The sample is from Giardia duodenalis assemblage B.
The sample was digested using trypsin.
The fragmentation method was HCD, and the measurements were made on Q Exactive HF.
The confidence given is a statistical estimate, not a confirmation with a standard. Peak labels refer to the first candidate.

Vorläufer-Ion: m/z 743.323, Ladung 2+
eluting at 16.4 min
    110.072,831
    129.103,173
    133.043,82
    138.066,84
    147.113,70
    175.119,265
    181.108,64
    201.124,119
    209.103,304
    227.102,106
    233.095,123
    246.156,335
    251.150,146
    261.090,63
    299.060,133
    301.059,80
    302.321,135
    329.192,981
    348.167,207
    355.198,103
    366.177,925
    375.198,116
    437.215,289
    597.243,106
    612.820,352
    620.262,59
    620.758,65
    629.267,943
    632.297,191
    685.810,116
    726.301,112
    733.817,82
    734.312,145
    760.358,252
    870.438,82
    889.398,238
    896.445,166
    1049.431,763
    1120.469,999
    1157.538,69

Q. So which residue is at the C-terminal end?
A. Arginine, i.e. R.

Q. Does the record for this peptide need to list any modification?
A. Yes, this peptide has carbamidomethylation on C5.

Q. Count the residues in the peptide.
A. Residue count: 13.

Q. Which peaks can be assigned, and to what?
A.
m/z 1120.469: y10
m/z 629.267: y11(2+)
m/z 366.177: b3
m/z 110.072: H immonium
m/z 1049.431: y9
m/z 246.156: y2
m/z 209.103: int. HA
m/z 437.215: b4
m/z 175.119: y1
m/z 760.358: y7
m/z 889.398: y8
m/z 348.167: b3-H2O
m/z 632.297: y6
m/z 251.150: int. LH
m/z 734.312: parent-H2O(2+)
m/z 201.124: a2
m/z 375.198: y3
m/z 685.810: y12(2+)
m/z 597.243: b5
m/z 133.043: C(cam) immonium
m/z 620.758: y11-H2O(2+)+i
m/z 181.108: int. HA-CO
m/z 620.262: y11-H2O(2+)

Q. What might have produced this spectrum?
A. {"DLHAC(cam)EQGAEEAR": 0.99}

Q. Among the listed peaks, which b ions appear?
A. b3, b4 and b5.

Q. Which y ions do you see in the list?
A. y1, y2, y3, y6, y7, y8, y9, y10, y11 and y12.

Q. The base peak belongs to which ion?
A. The peak at m/z 1120.469 is assigned to y10, which represents the last 10 residues (ACEQGAEEAR), charge 1+.